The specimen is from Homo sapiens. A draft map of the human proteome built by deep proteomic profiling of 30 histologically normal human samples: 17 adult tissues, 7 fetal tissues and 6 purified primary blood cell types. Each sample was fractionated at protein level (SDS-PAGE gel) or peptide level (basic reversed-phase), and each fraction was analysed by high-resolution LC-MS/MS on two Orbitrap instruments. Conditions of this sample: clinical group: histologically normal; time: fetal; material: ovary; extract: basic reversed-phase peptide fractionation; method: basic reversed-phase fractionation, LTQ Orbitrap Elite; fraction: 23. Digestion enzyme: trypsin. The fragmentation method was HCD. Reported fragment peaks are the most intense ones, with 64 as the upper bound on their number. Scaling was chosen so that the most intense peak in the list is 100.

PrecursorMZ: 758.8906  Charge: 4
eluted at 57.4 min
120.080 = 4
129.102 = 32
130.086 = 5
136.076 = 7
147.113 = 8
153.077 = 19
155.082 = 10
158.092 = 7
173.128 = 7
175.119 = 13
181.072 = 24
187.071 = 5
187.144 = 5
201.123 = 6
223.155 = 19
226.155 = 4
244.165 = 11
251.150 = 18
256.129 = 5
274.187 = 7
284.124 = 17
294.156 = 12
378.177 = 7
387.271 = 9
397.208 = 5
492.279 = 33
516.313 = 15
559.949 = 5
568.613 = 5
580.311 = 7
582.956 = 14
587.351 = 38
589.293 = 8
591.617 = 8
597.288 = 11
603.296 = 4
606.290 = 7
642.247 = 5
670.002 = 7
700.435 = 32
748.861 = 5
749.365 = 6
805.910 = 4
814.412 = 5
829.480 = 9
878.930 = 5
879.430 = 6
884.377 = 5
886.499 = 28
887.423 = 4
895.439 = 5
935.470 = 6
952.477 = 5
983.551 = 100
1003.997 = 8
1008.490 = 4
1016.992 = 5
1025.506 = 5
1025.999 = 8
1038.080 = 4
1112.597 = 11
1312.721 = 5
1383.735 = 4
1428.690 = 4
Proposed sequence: [Carbamyl]-HITLDKTWKGSDHSASLEPGELAELVR
Chance of being right: 99%
Modifications: carbamylation on the N-terminus
Mass error: -1.0 ppm
Intensity explained: 64%
Protein: N-acetylneuraminate-9-phosphate synthase (NANS, Q9NR45)
Measured neutral mass: 3031.533 Da
Annotation: a_1 = 153.077 | int(PG) = 155.082 | y_1-NH3 = 158.092 | int(SL-CO) = 173.128 | y_1 = 175.119 | b_1 = 181.072 | int(GE) = 187.071 | int(SL) = 201.123 | y_2 = 274.187 | int(EPG) = 284.124 | b_2 = 294.156 | y_3 = 387.271 | int(LEPG) = 397.208 | y_9^2 = 492.279 | y_4 = 516.313 | y_5 = 587.351 | int(PGELAE) = 597.288 | b_16^3 = 603.296 | y_6 = 700.435 | y_7 = 829.480 | y_8 = 886.499 | b_16-H2O^2 = 895.439 | b_17-NH3^2 = 952.477 | y_9 = 983.551 | b_18-NH3^2 = 1016.992 | b_18^2 = 1025.506 | b_18^2+i = 1025.999 | y_10 = 1112.597 | y_12 = 1312.721